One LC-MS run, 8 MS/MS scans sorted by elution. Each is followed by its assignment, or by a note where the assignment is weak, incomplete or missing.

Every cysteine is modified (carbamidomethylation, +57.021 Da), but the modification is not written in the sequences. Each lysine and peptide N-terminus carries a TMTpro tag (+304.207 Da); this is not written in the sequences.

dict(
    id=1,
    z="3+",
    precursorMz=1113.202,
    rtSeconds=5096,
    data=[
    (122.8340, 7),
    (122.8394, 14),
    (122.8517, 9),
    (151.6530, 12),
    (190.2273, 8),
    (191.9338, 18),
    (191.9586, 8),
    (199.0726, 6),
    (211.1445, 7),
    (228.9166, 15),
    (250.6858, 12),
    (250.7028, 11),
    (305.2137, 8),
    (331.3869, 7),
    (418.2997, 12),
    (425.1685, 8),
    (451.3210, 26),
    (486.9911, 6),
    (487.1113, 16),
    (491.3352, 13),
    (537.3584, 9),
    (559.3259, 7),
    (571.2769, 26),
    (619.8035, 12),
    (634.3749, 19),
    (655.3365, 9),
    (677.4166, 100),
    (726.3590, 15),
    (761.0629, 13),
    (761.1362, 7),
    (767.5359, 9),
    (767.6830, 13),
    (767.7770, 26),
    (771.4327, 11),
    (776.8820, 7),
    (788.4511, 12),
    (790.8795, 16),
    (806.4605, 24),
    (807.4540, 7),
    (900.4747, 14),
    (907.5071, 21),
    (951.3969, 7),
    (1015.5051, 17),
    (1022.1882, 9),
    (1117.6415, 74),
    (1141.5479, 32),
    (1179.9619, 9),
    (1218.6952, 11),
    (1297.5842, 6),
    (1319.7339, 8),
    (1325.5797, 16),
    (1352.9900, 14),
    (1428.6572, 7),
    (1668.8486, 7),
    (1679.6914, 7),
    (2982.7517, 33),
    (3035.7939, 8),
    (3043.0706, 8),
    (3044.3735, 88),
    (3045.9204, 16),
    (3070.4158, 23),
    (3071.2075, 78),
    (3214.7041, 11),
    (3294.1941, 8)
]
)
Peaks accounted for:
- 305.2137: tag ion
- 418.2997: b1
- 451.3210: y1
- 559.3259: y7++
- 571.2769: b8-H3PO4++
- 619.8035: b9-H3PO4++
- 677.4166: y3
- 726.3590: b11-H3PO4++
- 788.4511: y4-H2O
- 790.8795: b12-H3PO4++
- 806.4605: y4
- 907.5071: y5
- 1117.6415: y7
- 1141.5479: b8-H3PO4
- 1218.6952: y8
- 1319.7339: y9
Peptide call: IT[+79.9663]N[+0.9840]HEDGSPVNEPNETTPLTEPEK
Assignment confidence: high, 90%
Chemical formula: C127[13C]14H224N31[15N]4O55P
Share of listed intensity explained: 37%
Order not fixed by the main ion series: T2-E15, P18-L19, P22-E23

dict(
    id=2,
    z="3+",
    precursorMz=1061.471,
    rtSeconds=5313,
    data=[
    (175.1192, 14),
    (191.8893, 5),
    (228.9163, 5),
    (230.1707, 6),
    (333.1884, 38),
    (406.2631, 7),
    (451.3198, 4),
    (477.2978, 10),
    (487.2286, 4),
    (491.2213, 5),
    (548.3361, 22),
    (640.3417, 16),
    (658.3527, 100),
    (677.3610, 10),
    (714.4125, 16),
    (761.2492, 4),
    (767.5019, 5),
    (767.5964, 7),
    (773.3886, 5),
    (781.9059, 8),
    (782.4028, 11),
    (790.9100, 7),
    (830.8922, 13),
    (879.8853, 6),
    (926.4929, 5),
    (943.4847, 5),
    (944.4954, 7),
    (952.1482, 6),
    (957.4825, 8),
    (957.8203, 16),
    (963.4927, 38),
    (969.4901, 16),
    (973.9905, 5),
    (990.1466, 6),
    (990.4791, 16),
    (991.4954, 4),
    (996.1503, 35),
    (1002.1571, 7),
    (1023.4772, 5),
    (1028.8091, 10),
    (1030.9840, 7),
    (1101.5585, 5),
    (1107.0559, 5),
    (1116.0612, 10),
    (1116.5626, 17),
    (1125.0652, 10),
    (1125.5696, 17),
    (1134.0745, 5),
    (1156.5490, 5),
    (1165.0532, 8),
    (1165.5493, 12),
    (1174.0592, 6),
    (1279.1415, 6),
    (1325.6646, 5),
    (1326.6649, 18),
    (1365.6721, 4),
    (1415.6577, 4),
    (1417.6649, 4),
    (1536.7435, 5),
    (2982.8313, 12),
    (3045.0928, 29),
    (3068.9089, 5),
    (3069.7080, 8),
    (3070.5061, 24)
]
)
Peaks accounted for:
- 175.1192: y1
- 333.1884: y3
- 406.2631: b1
- 477.2978: b2
- 548.3361: b3
- 640.3417: y6-H2O
- 658.3527: y6
- 677.3610: b10-H3PO4++
- 714.4125: b5-H3PO4
- 879.8853: b13-H3PO4++
- 926.4929: b7-H3PO4
- 943.4847: y9
- 1028.8091: p-H3PO4+++
- 1030.9840: y20-H3PO4++
- 1101.5585: y11
- 1326.6649: y14
Peptide call: TAAPS[+79.9663]PDRRDS[+79.9663]AS[+79.9663]PGAASGLDPLDSAR
Assignment confidence: high, 95%
Chemical formula: C115[13C]7H204N37[15N]2O54P3
Share of listed intensity explained: 39%
Order not fixed by the main ion series: P4-S13, P14-A16, A17-S18, G19-D21, P22-D24, S25-A26

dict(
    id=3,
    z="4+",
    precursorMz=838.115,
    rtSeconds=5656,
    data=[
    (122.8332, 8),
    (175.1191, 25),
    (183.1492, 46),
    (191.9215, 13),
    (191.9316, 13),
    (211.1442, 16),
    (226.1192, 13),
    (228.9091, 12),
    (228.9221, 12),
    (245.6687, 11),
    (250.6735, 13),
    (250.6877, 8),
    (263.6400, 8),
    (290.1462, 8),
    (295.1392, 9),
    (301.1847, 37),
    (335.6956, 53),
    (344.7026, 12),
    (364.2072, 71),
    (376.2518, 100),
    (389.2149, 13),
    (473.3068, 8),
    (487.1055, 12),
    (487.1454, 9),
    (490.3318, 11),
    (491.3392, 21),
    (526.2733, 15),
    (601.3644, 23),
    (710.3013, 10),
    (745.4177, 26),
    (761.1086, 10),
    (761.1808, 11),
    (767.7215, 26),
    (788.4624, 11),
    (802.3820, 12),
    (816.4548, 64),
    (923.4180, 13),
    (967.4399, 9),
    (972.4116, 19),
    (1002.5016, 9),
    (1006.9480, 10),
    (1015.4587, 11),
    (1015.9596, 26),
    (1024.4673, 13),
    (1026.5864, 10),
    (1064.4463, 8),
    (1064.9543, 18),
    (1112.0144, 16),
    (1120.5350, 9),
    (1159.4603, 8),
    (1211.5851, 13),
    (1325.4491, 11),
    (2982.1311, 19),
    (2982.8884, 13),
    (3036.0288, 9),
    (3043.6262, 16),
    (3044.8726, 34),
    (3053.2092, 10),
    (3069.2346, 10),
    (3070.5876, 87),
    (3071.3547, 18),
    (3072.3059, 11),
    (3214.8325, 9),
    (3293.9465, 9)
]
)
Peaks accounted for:
- 175.1191: y1
- 226.1192: internal GAP
- 263.6400: y4++
- 290.1462: y2
- 376.2518: b1
- 389.2149: y3
- 473.3068: b2
- 526.2733: y4
- 601.3644: b3
- 745.4177: b5
- 788.4624: a6
- 802.3820: y6
- 816.4548: b6
- 1002.5016: y8
- 1026.5864: b8
Peptide call: APQSGAPLPS[+79.9663]SGNEQHS[+79.9663]S[+79.9663]ASIFEHVDR
Assignment confidence: very low, 25%
Next best: APQSGAPLPSS[+79.9663]GNEQHS[+79.9663]S[+79.9663]ASIFEHVDR, very low, 25%; APQSGAPLPS[+79.9663]S[+79.9663]GNEQHS[+79.9663]SASIFEHVDR, very low, 20%; APQSGAPLPS[+79.9663]S[+79.9663]GNEQHSS[+79.9663]ASIFEHVDR, very low, 10%; another sequence or form, very low, 20%

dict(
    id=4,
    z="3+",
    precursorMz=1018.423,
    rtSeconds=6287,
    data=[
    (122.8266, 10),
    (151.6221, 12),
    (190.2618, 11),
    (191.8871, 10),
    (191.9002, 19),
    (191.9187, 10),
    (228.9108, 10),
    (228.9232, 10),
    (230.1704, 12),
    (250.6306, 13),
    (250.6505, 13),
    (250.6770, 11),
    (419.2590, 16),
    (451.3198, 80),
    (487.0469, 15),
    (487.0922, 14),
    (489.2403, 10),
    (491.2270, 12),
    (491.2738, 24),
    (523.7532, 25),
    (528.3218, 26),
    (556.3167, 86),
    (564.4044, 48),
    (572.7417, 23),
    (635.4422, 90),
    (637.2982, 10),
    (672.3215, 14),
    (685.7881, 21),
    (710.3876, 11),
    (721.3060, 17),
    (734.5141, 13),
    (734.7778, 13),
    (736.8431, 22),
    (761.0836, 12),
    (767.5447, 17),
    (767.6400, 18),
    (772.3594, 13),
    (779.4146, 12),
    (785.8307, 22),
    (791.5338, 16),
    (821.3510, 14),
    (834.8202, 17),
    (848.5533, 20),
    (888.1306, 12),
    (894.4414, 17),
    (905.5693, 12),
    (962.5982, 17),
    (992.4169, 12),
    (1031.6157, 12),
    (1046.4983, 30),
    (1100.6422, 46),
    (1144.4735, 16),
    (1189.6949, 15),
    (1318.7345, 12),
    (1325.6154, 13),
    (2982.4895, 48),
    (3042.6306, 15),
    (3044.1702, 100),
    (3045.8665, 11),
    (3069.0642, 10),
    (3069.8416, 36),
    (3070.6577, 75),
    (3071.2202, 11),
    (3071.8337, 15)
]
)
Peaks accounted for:
- 419.2590: b1
- 451.3198: y1
- 528.3218: a2
- 556.3167: b2
- 564.4044: y2
- 635.4422: y3
- 710.3876: b4
- 734.5141: y4
- 734.7778: b10-H3PO4++
- 779.4146: b5-H3PO4
- 791.5338: y5
- 834.8202: b12-H3PO4++
- 848.5533: y6
- 894.4414: b6-H3PO4
- 905.5693: y7
- 962.5982: y8
- 992.4169: b6
- 1031.6157: y9-H3PO4
- 1189.6949: y11-H3PO4
- 1318.7345: y12-H3PO4
Peptide call: NHPGS[+79.9663]DT[+79.9663]S[+79.9663]PEAEASS[+79.9663]GGGGVALK
Assignment confidence: high, 85%
Next best: NHPGS[+79.9663]DT[+79.9663]S[+79.9663]PEAEAS[+79.9663]SGGGGVALK, very low, 15%
Chemical formula: C102[13C]14H191N29[15N]4O54P4
Share of listed intensity explained: 38%
Order not fixed by the main ion series: P3-G4, S5-D6, T7-S15

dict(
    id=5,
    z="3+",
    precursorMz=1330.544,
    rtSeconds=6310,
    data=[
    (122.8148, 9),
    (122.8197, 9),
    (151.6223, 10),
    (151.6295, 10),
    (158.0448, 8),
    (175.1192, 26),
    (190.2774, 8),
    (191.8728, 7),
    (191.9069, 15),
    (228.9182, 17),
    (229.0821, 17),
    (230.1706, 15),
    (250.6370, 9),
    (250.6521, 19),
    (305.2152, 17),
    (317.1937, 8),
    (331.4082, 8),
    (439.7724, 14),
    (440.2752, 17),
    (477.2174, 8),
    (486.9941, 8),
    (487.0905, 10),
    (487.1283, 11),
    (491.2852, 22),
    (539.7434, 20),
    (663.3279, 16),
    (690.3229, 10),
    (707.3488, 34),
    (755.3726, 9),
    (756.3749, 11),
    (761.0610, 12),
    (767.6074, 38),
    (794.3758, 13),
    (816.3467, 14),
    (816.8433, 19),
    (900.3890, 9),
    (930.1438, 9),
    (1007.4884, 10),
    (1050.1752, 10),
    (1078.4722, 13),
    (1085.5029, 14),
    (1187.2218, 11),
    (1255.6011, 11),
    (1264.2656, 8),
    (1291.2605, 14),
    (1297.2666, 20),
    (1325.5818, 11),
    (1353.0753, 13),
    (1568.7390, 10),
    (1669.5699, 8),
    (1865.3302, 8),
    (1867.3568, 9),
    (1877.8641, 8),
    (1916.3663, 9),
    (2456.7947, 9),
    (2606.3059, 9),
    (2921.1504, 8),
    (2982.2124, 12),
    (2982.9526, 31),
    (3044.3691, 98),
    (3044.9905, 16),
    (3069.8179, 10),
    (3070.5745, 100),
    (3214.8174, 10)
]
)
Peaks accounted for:
- 175.1192: y1
- 305.2152: tag ion
- 539.7434: b6++
- 663.3279: b3
- 690.3229: y6-NH3
- 707.3488: y6
- 794.3758: y7
- 816.3467: b11++
- 816.8433: b11++ 13C
- 900.3890: b13-H3PO4++
- 1078.4722: b6
- 1085.5029: y10
- 1255.6011: y12
- 1568.7390: y15
Peptide call: NEDYHDYSSTDVS[+79.9663]PEES[+79.9663]PSEGLGSFSPGSYQR with an M+2 precursor
Assignment confidence: high, 85%
Next best: another sequence or form, very low, 15%
Chemical formula: C157[13C]7H238N40[15N]2O70P2
Share of listed intensity explained: 22%
Order not fixed by the main ion series: N1-D3, Y4-D6, Y7-D11, V12-S17, P18-E20, G21-L22, G23-F25, P27-Q31

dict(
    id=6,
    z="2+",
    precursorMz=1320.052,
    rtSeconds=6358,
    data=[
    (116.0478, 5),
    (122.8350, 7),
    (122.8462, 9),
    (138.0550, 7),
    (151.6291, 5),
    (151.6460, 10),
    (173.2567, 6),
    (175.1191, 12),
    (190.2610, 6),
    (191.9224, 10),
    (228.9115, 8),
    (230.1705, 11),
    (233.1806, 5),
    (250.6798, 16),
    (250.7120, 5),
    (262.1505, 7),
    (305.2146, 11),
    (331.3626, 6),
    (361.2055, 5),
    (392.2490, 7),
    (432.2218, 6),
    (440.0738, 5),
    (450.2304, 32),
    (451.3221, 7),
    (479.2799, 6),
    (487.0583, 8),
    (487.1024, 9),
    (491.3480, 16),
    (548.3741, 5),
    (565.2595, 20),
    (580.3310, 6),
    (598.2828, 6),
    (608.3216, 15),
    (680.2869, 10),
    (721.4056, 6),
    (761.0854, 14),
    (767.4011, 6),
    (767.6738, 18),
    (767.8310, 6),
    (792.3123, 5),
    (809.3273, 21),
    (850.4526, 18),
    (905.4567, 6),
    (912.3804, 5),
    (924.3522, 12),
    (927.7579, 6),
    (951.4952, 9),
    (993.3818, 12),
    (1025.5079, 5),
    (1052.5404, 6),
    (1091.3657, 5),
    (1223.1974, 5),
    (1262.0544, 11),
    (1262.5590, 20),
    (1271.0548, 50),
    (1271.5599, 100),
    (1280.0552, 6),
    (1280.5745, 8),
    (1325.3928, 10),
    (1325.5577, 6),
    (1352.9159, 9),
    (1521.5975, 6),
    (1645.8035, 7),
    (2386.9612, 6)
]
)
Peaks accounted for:
- 175.1191: y1
- 262.1505: y2
- 305.2146: tag ion
- 392.2490: b1
- 432.2218: y4-H2O
- 450.2304: y4
- 479.2799: b2
- 565.2595: y5
- 580.3310: a3
- 608.3216: b3
- 680.2869: y6
- 721.4056: b4
- 792.3123: y7-NH3
- 809.3273: y7
- 850.4526: b5
- 924.3522: y8
- 951.4952: b6
- 993.3818: y9-H3PO4
- 1052.5404: b7
- 1091.3657: y9
- 1271.0548: p-H3PO4++
- 1271.5599: p-H3PO4++ 13C
Peptide call: SSELETTSFFDS[+79.9663]DEDDSTSR
Assignment confidence: very high, 98%
Chemical formula: C99[13C]7H161N24[15N]2O50P
Share of listed intensity explained: 53%
Order not fixed by the main ion series: S8-D11, S17-T18

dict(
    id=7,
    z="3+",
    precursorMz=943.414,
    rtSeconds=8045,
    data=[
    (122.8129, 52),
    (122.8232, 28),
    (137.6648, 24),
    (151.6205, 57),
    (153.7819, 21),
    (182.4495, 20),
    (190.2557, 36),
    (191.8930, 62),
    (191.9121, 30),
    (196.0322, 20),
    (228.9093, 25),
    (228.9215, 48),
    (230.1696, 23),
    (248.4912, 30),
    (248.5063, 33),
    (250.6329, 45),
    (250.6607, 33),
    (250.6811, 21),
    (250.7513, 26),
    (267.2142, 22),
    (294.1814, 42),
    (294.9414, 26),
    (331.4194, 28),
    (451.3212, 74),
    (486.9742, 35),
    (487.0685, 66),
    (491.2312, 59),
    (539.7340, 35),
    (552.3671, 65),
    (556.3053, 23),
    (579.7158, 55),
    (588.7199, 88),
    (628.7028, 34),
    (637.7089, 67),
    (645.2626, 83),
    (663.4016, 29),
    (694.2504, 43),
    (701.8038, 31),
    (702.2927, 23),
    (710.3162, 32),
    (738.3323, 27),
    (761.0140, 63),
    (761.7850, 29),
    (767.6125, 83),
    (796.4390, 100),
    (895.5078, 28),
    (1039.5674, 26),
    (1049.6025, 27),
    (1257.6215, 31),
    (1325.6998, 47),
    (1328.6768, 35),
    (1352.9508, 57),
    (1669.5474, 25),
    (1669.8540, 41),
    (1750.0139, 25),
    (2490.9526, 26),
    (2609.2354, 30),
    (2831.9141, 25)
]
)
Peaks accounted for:
- 451.3212: y1
- 552.3671: y2
- 588.7199: b7-H3PO4++
- 628.7028: b7-H2O++
- 637.7089: b7++
- 645.2626: b8-H3PO4++
- 663.4016: y3-H2O
- 694.2504: b8++
- 701.8038: b9-H3PO4++
- 710.3162: b3
- 796.4390: y4
- 895.5078: y5
- 1039.5674: y7
- 1257.6215: y9
- 1328.6768: y10
Peptide call: S[+79.9663]THS[+79.9663]S[+79.9663]TELLASMGSVDETK
Assignment confidence: very low, 20%
Next best: ST[+79.9663]HS[+79.9663]S[+79.9663]TELLASMGSVDETK, very low, 20%; ST[+79.9663]HSS[+79.9663]T[+79.9663]ELLASMGSVDETK, very low, 10%; S[+79.9663]THS[+79.9663]ST[+79.9663]ELLASMGSVDETK, very low, 10%; another sequence or form, low, 40%

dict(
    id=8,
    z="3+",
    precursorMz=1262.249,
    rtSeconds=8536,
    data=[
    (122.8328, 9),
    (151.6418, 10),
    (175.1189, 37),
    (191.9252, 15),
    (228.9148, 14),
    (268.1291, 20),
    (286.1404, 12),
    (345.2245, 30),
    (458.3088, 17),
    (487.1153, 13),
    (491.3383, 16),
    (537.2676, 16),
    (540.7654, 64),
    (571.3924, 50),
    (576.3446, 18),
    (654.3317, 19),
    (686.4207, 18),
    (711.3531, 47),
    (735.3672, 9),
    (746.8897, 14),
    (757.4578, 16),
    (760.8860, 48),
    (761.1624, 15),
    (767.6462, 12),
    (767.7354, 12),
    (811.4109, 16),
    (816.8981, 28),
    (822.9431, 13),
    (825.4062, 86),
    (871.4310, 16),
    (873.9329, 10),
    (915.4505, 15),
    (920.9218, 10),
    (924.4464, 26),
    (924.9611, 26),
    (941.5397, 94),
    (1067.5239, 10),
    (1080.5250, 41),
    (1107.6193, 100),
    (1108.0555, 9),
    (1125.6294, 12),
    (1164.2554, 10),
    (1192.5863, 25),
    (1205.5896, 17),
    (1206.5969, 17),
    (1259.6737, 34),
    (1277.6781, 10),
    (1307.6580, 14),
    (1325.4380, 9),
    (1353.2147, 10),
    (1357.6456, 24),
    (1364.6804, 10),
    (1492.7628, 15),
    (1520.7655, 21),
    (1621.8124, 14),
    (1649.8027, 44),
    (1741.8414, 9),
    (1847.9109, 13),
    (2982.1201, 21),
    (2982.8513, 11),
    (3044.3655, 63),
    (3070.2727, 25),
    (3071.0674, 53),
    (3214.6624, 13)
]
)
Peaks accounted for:
- 175.1189: y1
- 268.1291: internal GVE-H2O
- 286.1404: internal GVE
- 345.2245: y3
- 458.3088: y4
- 540.7654: b7++
- 571.3924: y5
- 576.3446: b2
- 654.3317: b9++
- 686.4207: y6
- 711.3531: b11++
- 757.4578: y7
- 760.8860: b12++
- 816.8981: b13-NH3++
- 825.4062: b13++
- 873.9329: b14++
- 915.4505: b15-H2O++
- 941.5397: y9
- 1080.5250: b7
- 1107.6193: y11-H3PO4
- 1205.5896: y11
- 1206.5969: y11 13C
- 1307.6580: b9
- 1364.6804: b10
- 1492.7628: a12
- 1520.7655: b12
- 1621.8124: a13
- 1649.8027: b13
- 1847.9109: b15
Peptide call: RDTSSNDINGGVEPTPSTVS[+79.9663]T[+79.9663]PS[+79.9663]PSADLLGLR
Assignment confidence: very low, 35%
Next best: RDTSSNDINGGVEPTPS[+79.9663]TVST[+79.9663]PS[+79.9663]PSADLLGLR, very low, 25%; RDTSSNDINGGVEPTPST[+79.9663]VST[+79.9663]PS[+79.9663]PSADLLGLR, very low, 15%; RDTSSNDINGGVEPT[+79.9663]PSTVST[+79.9663]PS[+79.9663]PSADLLGLR, very low, 10%; another sequence or form, very low, 15%

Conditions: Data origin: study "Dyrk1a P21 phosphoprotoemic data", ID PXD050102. Sampled organism(s): Mus musculus. The study characterises knock-in mice carrying a human autism-linked Dyrk1a frameshift mutation (I48K) and tests whether early chronic lithium treatment rescues their phenotypes. Whole-brain phospho-proteomes were compared between wild-type and mutant mice, vehicle- or lithium-treated, at postnatal day 21. Only two fraction runs are deposited, so each run likely holds several conditions. Recorded for this sample: material: whole brain; time: postnatal day 21; extract: phosphopeptide immunoaffinity enrichment. Protease: trypsin. These are HCD spectra acquired on Orbitrap Fusion.